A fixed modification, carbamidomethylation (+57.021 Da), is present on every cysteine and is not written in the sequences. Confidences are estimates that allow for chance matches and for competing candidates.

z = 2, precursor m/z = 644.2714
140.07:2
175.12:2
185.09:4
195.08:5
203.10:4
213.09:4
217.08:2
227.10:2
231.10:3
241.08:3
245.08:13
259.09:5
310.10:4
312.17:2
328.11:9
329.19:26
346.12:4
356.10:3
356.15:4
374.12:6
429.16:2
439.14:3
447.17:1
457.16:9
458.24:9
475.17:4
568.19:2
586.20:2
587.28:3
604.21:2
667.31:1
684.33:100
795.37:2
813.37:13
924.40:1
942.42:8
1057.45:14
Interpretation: ETDEEPEEPGR
Confidence: very strong, 99%
Runners-up: n/a
Modifications: none; Formula: C51H78N14O25; Mass error: +1.5 ppm; Share of listed intensity explained: 89%; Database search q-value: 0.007; Measured neutral mass: 1286.528 Da
Explained peaks: 684.33 -> y6+, 329.19 -> y3+, 1057.45 -> y9+, 245.08 -> internal DE, 813.37 -> y7+, 457.16 -> b4-H2O+, 458.24 -> y4+, 328.11 -> b3-H2O+, 942.42 -> y8+, 374.12 -> internal DEE, 259.09 -> internal EE, 475.17 -> b4+, 213.09 -> b2-H2O+, 203.10 -> a2+, 346.12 -> b3+, 241.08 -> internal EE-H2O, 587.28 -> y5+, 231.10 -> b2+, 795.37 -> y7-H2O+, 217.08 -> internal TD, 586.20 -> b5-H2O+, 604.21 -> b5+, 175.12 -> y1+, 227.10 -> internal EP, 312.17 -> y3-NH3+, 924.40 -> y8-H2O+, 447.17 -> a4+, 667.31 -> y6-NH3+

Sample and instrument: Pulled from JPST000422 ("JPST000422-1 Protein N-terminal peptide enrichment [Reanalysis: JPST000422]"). Experimental condition: run type: fraction series; organism: Homo sapiens; strain: HEK293T; material: cells; extract: TrypN digest, SCX salt gradient fractionation; fraction: SCX fraction 15. The proteins were cleaved with trypsin. Instrument used: Orbitrap Fusion Lumos.